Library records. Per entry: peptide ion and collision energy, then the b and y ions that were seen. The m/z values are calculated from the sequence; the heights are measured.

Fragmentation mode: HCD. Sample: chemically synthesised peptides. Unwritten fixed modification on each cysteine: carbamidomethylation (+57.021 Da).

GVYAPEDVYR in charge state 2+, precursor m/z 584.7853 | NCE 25
[157.10,0.08] "b2"
[175.12,0.01] "y1"
[320.16,0.55] "b3"
[338.18,0.01] "y2"
[389.69,0.69] "y6²⁺"
[391.20,0.19] "b4"
[425.21,0.08] "y7²⁺"
[437.25,0.03] "y3"
[506.74,0.06] "y8²⁺"
[552.28,0.03] "y4"
[681.32,0.02] "y5"
[778.37,1.00] "y6"
[849.41,0.23] "y7"
[1012.47,0.15] "y8"

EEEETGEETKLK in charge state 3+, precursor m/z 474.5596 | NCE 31
[147.11,0.38] "y1"
[245.17,0.07] "y4²⁺"
[259.09,0.39] "b2"
[260.20,0.22] "y2"
[309.69,0.05] "y5²⁺"
[374.22,0.06] "y6²⁺"
[388.14,0.03] "b3"
[388.29,0.11] "y3"
[402.73,0.78] "y7²⁺"
[453.25,1.00] "y8²⁺"
[489.34,0.35] "y4"
[517.18,0.01] "b4"
[517.77,0.18] "y9²⁺"
[582.29,0.19] "y10²⁺"
[618.38,0.48] "y5"
[646.81,0.03] "y11²⁺"
[747.42,0.15] "y6"
[804.45,0.35] "y7"
[905.49,0.17] "y8"
[1034.54,0.01] "y9"

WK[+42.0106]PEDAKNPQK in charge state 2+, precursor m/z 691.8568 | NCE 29
[147.11,0.02] "y1"
[275.17,0.01] "y2"
[357.19,0.44] "b2"
[372.22,0.06] "y3"
[486.27,0.06] "y4"
[513.76,0.15] "y9²⁺"
[598.82,0.08] "y10²⁺"
[614.36,0.01] "y5"
[685.40,0.04] "y6"
[800.43,0.04] "y7"
[929.47,0.02] "y8"
[1011.49,0.01] "b8"
[1026.52,1.00] "y9"

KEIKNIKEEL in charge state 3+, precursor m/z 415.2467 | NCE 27
[132.10,1.00] "y1"
[250.17,0.03] "b4²⁺"
[258.14,0.14] "b2"
[261.14,0.03] "y2"
[307.19,0.04] "b5²⁺"
[316.19,0.01] "y5²⁺"
[363.73,0.05] "b6²⁺"
[371.23,0.33] "b3"
[390.19,0.05] "y3"
[427.78,0.11] "b7²⁺"
[437.26,0.18] "y7²⁺"
[493.80,0.16] "y8²⁺"
[499.32,0.22] "b4"
[518.28,0.60] "y4"
[556.82,0.68] "b9²⁺"
[558.32,0.26] "y9²⁺"
[613.37,0.11] "b5"
[631.37,0.30] "y5"
[726.45,0.16] "b6"
[745.41,0.19] "y6"
[854.55,0.04] "b7"
[873.50,0.08] "y7"

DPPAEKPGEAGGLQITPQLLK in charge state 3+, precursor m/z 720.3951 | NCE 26
[147.11,0.05] "y1"
[213.09,0.31] "b2"
[260.20,0.04] "y2"
[299.70,0.02] "y5²⁺"
[310.14,0.07] "b3"
[350.22,0.02] "y6²⁺"
[373.28,0.03] "y3"
[381.18,0.05] "b4"
[470.79,0.06] "y8²⁺"
[496.74,0.01] "b10²⁺"
[510.22,0.06] "b5"
[525.25,0.01] "b11²⁺"
[527.34,0.02] "y9²⁺"
[553.76,0.09] "b12²⁺"
[598.39,0.31] "y5"
[610.30,0.12] "b13²⁺"
[638.31,0.03] "b6"
[674.33,0.18] "b14²⁺"
[699.44,0.41] "y6"
[730.87,0.06] "b15²⁺"
[761.44,0.06] "y15²⁺"
[781.40,0.05] "b16²⁺"
[812.52,0.39] "y7"
[825.48,0.04] "y16²⁺"
[890.00,0.05] "y17²⁺"
[921.43,0.02] "b9"
[925.52,0.12] "y18²⁺"
[940.58,0.25] "y8"
[950.49,0.01] "b19²⁺"
[974.05,1.00] "y19²⁺"
[992.47,0.04] "b10"
[1049.49,0.02] "b11"
[1053.67,0.02] "y9"
[1106.51,0.09] "b12"
[1110.69,0.02] "y10"
[1167.71,0.03] "y11"
[1219.60,0.08] "b13"
[1238.75,0.01] "y12"
[1347.65,0.02] "b14"
[1521.86,0.05] "y15"

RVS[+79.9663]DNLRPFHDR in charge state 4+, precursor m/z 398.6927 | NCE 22
[175.12,0.20] "y1"
[214.11,0.29] "y3²⁺"
[256.18,0.33] "b2"
[290.15,0.68] "y2"
[314.18,0.25] "y7³⁺"
[336.17,0.24] "y5²⁺"
[352.19,1.00] "y8³⁺"
[390.53,0.13] "y9³⁺"
[414.22,0.52] "y6²⁺"
[427.20,0.46] "y3"
[461.22,0.21] "b7²⁺"
[470.76,0.74] "y7²⁺"
[479.22,0.05] "y11³⁺"
[527.78,0.14] "y8²⁺"
[538.20,0.14] "b4"
[583.28,0.31] "b9²⁺"
[652.25,0.09] "b5"
[671.33,0.06] "y5"

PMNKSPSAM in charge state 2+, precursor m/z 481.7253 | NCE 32
[150.06,1.00] "y1"
[221.10,0.28] "y2"
[229.10,0.35] "b2"
[279.64,0.05] "b5²⁺"
[308.13,0.08] "y3"
[328.17,0.05] "b6²⁺"
[343.14,0.22] "b3"
[371.68,0.10] "b7²⁺"
[405.18,0.84] "y4"
[407.20,0.20] "b8²⁺"
[492.21,0.34] "y5"
[558.27,0.33] "b5"
[620.31,0.23] "y6"
[734.35,0.48] "y7"
[742.36,0.11] "b7"
[813.39,0.17] "b8"
[865.39,0.42] "y8"